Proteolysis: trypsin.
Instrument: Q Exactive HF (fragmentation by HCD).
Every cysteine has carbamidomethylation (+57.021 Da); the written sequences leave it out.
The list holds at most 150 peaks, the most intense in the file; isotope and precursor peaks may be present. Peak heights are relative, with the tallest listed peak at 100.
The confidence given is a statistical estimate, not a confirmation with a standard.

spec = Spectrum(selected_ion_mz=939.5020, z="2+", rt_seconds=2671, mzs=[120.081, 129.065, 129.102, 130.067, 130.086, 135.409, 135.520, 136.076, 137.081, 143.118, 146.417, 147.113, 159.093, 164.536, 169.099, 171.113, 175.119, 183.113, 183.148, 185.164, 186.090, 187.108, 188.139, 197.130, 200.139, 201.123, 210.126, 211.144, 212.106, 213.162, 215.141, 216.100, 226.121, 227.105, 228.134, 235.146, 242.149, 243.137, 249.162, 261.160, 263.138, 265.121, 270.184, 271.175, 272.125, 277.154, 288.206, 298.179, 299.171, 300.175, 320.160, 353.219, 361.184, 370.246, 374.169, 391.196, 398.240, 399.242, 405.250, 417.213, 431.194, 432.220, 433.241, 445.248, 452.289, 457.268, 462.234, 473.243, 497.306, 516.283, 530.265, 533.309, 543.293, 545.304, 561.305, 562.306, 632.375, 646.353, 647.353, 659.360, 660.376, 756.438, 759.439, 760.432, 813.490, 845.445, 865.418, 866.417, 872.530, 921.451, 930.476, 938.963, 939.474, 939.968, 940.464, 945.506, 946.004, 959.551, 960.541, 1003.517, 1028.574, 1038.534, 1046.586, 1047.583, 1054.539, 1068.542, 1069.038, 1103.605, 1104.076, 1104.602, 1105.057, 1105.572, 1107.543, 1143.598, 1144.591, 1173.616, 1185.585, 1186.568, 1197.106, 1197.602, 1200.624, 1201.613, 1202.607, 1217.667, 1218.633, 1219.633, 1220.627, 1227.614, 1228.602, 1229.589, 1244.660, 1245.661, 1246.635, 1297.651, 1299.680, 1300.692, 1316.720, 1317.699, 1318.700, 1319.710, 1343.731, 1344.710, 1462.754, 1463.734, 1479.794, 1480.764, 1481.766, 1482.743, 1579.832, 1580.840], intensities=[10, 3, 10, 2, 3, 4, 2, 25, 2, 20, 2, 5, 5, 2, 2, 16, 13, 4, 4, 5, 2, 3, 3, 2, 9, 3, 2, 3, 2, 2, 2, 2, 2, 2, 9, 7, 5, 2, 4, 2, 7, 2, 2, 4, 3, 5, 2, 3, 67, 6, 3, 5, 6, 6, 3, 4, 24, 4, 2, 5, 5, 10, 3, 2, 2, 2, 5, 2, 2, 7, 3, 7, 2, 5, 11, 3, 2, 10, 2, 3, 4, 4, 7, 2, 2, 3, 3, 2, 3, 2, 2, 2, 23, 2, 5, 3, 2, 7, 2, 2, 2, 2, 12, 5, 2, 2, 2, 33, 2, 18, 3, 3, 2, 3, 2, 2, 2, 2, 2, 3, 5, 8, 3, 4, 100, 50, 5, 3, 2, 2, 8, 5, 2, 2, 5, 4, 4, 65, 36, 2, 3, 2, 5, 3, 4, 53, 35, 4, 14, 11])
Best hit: GLQVYVN(deam)GSSLLTIAGER
ID confidence: near certain
Other contenders: nothing close
Elemental formula: C82H136N22O28
Intensity explained: 73%
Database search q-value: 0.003
Neutral mass: 1876.989 Da
Marked peaks: internal-AG at 129.065; immonium Y at 136.076; immonium Y isotope at 137.081; a2 at 143.118; b2 at 171.113; y1 at 175.119; internal-SL-H2O at 183.113; internal-LT-H2O at 197.130; internal-QV-CO at 200.139; internal-SL at 201.123; internal-LT at 215.141; internal-QV at 228.134; internal-VY-CO at 235.146; internal-LQ at 242.149; internal-VY at 263.138; a3 at 271.175; internal-VN(deam)G at 272.125; b3 at 299.171; b3 isotope at 300.175; y3 at 361.184; a4 at 370.246; internal-QVY at 391.196; b4 at 398.240; b4 isotope at 399.242; y4 at 432.220; a5 at 533.309; b5-H2O at 543.293; y5 at 545.304; b5 at 561.305; b5 isotope at 562.306; a6 at 632.375; y6 at 646.353; y6 isotope at 647.353; y13++ at 659.360; b6 at 660.376; y7 at 759.439; y16-H2O++ at 845.445; y9 at 959.551; y10-H2O at 1028.574; y10 at 1046.586; y10 isotope at 1047.583; y11 at 1103.605; y11 isotope at 1104.602; y12-H2O at 1200.624; y12-NH3 at 1201.613; y12-NH3 isotope at 1202.607; y12 at 1218.633; y12 isotope at 1219.633; y12 2nd isotope at 1220.627; y13-H2O at 1299.680; y13-H2O isotope at 1300.692; y13 at 1317.699; y13 isotope at 1318.700; y13 2nd isotope at 1319.710; y14-H2O at 1462.754; y14-NH3 at 1463.734; y14 at 1480.764; y14 isotope at 1481.766; y15 at 1579.832; y15 isotope at 1580.840